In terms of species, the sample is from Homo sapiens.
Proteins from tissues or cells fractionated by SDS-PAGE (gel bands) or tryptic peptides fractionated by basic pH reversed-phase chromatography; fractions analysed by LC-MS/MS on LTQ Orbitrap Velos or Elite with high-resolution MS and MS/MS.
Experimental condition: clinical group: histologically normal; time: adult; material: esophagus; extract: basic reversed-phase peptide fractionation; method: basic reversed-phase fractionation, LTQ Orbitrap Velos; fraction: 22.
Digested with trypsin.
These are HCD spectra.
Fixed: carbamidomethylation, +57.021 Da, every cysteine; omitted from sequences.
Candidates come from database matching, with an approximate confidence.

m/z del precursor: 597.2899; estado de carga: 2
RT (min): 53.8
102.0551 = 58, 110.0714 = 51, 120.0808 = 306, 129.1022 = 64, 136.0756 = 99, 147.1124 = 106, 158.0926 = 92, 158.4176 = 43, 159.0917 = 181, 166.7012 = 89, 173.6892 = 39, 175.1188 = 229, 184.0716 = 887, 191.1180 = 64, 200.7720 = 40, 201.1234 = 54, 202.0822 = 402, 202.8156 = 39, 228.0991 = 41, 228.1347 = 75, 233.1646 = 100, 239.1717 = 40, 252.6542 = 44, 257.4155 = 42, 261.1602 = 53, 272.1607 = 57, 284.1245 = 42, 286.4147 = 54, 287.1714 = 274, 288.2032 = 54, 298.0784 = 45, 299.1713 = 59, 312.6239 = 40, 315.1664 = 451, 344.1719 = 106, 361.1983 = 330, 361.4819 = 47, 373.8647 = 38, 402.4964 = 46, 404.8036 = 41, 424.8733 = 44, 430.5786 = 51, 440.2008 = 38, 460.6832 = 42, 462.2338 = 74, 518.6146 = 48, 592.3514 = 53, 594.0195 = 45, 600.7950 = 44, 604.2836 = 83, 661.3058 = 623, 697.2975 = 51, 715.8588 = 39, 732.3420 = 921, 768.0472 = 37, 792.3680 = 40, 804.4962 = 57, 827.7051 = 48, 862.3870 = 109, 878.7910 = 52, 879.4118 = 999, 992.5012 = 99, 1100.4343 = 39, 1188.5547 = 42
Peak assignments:
175.1188: y1
361.1983: y2
604.2836: y4
661.3058: y5
732.3420: y6
879.4118: y7
992.5012: y8
202.0822: b2
315.1664: b3
462.2338: b4
158.0926: y1-NH3
344.1719: y2-NH3
862.3870: y7-NH3
184.0716: b2-H2O
287.1714: a3
233.1646: int(LF-CO)
261.1602: int(LF)
102.0551: imm. E
120.0808: imm. F
159.0917: imm. W
Putative peptide: (carb)-SALFAGNEWR
Reliability: 0.99
Runners-up: n/a
Mods: carbamylation on the N-terminus | Formula: C53H76N16O16 | Precursor error: +2.3 ppm | Bond coverage: 7 of 9 | From protein: Tripartite motif-containing protein 29 (TRIM29, Q14134) | Neutral mass: 1192.565 Da